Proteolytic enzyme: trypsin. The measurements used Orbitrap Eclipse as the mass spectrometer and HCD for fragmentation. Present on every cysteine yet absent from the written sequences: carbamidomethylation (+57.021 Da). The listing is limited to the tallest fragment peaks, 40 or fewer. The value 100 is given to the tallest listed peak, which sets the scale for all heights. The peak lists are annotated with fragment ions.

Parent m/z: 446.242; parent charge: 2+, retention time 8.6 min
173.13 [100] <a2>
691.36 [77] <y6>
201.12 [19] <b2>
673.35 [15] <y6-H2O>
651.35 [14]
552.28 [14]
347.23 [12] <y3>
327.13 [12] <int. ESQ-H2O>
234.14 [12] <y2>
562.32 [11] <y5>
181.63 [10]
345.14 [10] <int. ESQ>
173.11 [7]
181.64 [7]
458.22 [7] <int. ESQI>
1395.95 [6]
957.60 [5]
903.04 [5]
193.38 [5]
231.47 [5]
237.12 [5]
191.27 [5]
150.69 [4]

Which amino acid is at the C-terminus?
Lysine (K).

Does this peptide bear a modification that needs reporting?
Nope.

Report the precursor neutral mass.
Computed: 890.469 Da. Method: (m/z − 1.00728) × 2.

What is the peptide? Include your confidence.
TVESQISK (98%)

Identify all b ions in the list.
b2.

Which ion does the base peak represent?
That peak, m/z 173.13, is a2: the first 2 residues (TV), charge 1+, minus CO.

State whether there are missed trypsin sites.
Count: 0.

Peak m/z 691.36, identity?
m/z 691.36 is due to y6, that is, the last 6 residues (ESQISK), charge 1+.